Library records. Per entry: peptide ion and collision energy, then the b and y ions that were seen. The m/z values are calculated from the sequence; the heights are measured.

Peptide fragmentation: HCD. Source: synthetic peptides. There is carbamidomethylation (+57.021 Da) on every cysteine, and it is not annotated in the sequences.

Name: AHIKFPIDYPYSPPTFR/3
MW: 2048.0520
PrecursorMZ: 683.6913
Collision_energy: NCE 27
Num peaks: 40
175.119 4 y_1
209.103 43 b_2
260.648 1 y_4^2
309.174 25 y_5^2
322.187 21 y_2
347.705 7 b_6^2
352.690 4 y_6^2
404.247 12 b_7^2
423.235 2 y_3
434.222 1 y_7^2
450.282 5 b_4
461.761 26 b_8^2
482.748 84 y_8^2
520.288 21 y_4
543.293 37 b_9^2
564.280 16 y_9^2
591.819 22 b_10^2
597.351 14 b_5
617.341 100 y_5
673.351 9 b_11^2
694.404 3 b_6
704.373 94 y_6
716.867 7 b_12^2
726.862 4 y_12^2
765.393 4 b_13^2
800.396 4 y_13^2
807.488 7 b_7
864.443 4 y_14^2
867.436 56 y_7
920.985 7 y_15^2
922.515 18 b_8
964.489 86 y_8
1085.578 40 b_9
1127.552 8 y_9
1242.579 7 y_10
1345.694 1 b_11
1355.663 1 y_11
1432.726 2 b_12
1452.716 2 y_12
1599.784 1 y_13

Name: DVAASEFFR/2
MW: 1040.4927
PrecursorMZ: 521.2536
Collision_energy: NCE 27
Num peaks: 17
175.119 5 y_1
215.103 88 b_2
286.140 46 b_3
322.187 4 y_2
343.169 3 y_5^2
357.177 9 b_4
378.687 1 y_6^2
414.206 3 y_7^2
444.209 1 b_5
463.740 1 y_8^2
469.256 12 y_3
573.251 1 b_6
598.298 11 y_4
685.330 48 y_5
720.320 1 b_7
756.367 44 y_6
827.405 100 y_7

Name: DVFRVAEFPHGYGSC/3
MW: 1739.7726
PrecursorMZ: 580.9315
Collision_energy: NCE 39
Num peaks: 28
179.048 100 y_1
215.103 8 b_2
259.640 1 b_4^2
266.081 11 y_2
323.102 2 y_3
344.692 1 b_6^2
362.171 1 b_3
409.214 6 b_7^2
482.748 6 b_8^2
486.165 1 y_4
518.272 11 b_4
531.274 4 b_9^2
543.187 1 y_5
599.804 28 b_10^2
617.341 5 b_5
628.315 27 b_11^2
680.246 2 y_6
688.378 9 b_6
709.846 4 b_12^2
738.357 8 b_13^2
763.846 1 y_13^2
777.298 3 y_7
781.873 1 b_14^2
817.420 72 b_7
964.489 80 b_8
1061.542 4 b_9
1198.600 2 b_10
1255.622 1 b_11

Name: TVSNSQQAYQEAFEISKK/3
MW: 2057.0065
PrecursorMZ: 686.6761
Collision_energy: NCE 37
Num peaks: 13
147.113 51 y_1
201.123 100 b_2
275.208 20 y_2
362.240 62 y_3
475.324 43 y_4
604.366 30 y_5
751.435 37 y_6
822.472 55 y_7
951.515 44 y_8
1079.573 22 y_9
1242.636 45 y_10
1313.674 33 y_11
1441.732 10 y_12

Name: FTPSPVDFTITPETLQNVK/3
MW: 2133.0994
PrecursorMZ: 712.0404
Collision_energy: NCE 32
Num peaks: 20
147.113 15 y_1
246.181 4 y_2
249.123 22 b_2
301.187 2 y_5^2
360.224 14 y_3
464.759 72 y_8^2
488.283 16 y_4
515.282 15 y_9^2
530.261 3 b_5
601.367 12 y_5
702.414 39 y_6
744.356 11 b_7
831.457 23 y_7
891.425 5 b_8
928.510 100 y_8
992.472 15 b_9
1029.557 21 y_9
1105.556 6 b_10
1142.642 2 y_10
1206.604 3 b_11

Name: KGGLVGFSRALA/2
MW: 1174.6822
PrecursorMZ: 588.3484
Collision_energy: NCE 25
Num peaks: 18
186.124 10 b_2
203.139 3 y_2
243.145 3 b_3
356.229 27 b_4
430.277 2 y_4
451.764 9 b_9^2
455.298 44 b_5
487.283 9 b_10^2
512.319 6 b_6
517.309 9 y_5
543.825 65 b_11^2
659.388 6 b_7
664.378 12 y_6
721.399 100 y_7
820.468 50 y_8
933.552 5 y_9
990.573 18 y_10
1047.595 62 y_11

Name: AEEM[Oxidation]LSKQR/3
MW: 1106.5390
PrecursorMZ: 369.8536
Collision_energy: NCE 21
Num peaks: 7
201.087 21 b_2
303.178 4 y_2
389.716 14 y_6^2
454.237 100 y_7^2
518.305 5 y_4
518.758 64 y_8^2
631.389 13 y_5

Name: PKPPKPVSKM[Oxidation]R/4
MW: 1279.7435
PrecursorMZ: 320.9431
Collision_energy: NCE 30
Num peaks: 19
175.119 37 y_1
225.628 2 y_3^2
226.155 88 b_2
245.139 13 y_6^3
269.144 8 y_4^2
274.681 30 b_5^2
318.679 10 y_5^2
322.154 17 y_2
323.208 100 b_3
352.539 7 y_9^3
367.205 48 y_6^2
420.261 3 b_4
431.252 11 y_7^2
450.249 7 y_3
479.779 9 y_8^2
528.305 14 y_9^2
537.281 54 y_4
636.350 23 y_5
733.403 28 y_6

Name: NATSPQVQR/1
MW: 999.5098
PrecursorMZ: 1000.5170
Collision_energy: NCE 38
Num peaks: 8
175.119 100 y_1
186.087 32 b_2
287.135 8 b_3
303.178 18 y_2
374.167 18 b_4
402.246 11 y_3
627.357 45 y_5
714.389 10 y_6

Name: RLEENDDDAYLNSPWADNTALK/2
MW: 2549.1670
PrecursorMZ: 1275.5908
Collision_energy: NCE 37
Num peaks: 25
147.113 31 y_1
260.197 36 y_2
270.192 5 b_2
331.234 22 y_3
399.235 13 b_3
432.282 17 y_4
528.278 15 b_4
546.325 30 y_5
642.321 7 b_5
661.352 17 y_6
667.797 3 b_11^2
732.389 14 y_7
757.348 51 b_6
768.334 6 b_13^2
872.374 58 b_7
987.401 100 b_8
1015.521 22 y_9
1058.438 35 b_9
1102.553 9 y_10
1216.596 4 y_11
1221.502 48 b_10
1329.680 4 y_12
1334.586 25 b_11
1448.629 24 b_12
1535.661 23 b_13

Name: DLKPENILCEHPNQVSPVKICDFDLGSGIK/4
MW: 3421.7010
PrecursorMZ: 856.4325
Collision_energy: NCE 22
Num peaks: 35
147.113 4 y_1
229.118 3 b_2
357.213 15 b_3
461.272 2 y_5
574.356 9 y_6
612.800 7 y_11^2
675.330 9 b_11^2
676.848 6 y_12^2
689.383 2 y_7
692.026 6 y_19^3
737.712 2 y_20^3
771.407 17 b_20^3
774.908 3 y_14^2
810.436 3 b_7
824.751 7 b_21^3
836.451 22 y_8
844.907 2 b_14^2
863.093 11 b_22^3
871.765 2 y_23^3
894.441 3 b_15^2
909.460 3 y_24^3
937.957 4 b_16^2
947.474 5 y_25^3
950.458 10 b_24^3
951.478 15 y_9
1022.839 100 y_27^3
1036.017 10 b_18^2
1037.536 14 y_19^2
1055.178 3 b_28^3
1065.537 5 y_28^3
1083.550 2 b_9
1092.872 2 b_29^3
1100.065 5 b_19^2
1111.509 9 y_10
1224.593 3 y_11

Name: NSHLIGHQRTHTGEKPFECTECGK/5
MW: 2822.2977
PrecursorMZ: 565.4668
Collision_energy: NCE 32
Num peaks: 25
147.113 49 y_1
202.082 22 b_2
204.134 53 y_2
339.141 37 b_3
364.165 93 y_3
377.647 24 y_6^2
380.198 20 b_7^2
427.890 10 b_11^3
452.225 37 b_4
493.208 52 y_4
564.228 44 y_9^2
594.255 100 y_5
594.259 100 y_15^3
641.332 25 b_11^2
688.979 55 y_17^3
721.308 34 y_12^2
734.665 21 y_18^3
753.672 69 y_19^3
754.286 89 y_6
771.832 31 y_13^2
791.367 36 y_20^3
829.062 21 y_21^3
883.328 34 y_7
1030.397 16 y_8
1127.450 33 y_9

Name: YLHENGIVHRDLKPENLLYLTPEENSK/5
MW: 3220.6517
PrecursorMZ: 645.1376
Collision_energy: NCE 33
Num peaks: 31
147.113 13 y_1
234.145 5 y_2
277.155 7 b_2
348.188 12 y_3
352.167 86 y_6^2
402.690 9 y_7^2
414.214 13 b_3
477.230 13 y_4
532.270 2 b_9^2
543.256 3 b_4
558.302 6 b_14^3
601.316 3 b_15^3
606.273 23 y_5
610.320 6 b_10^2
639.331 13 b_16^3
657.299 3 b_5
667.834 5 b_11^2
668.349 9 y_17^3
677.025 20 b_17^3
703.326 100 y_6
714.720 20 b_18^3
724.376 8 b_12^2
769.074 11 b_19^3
788.423 8 b_13^2
804.373 12 y_7
827.405 3 b_7
901.471 6 b_15^2
926.473 6 b_8
1015.034 4 b_17^2
1063.532 5 b_9
1071.576 8 b_18^2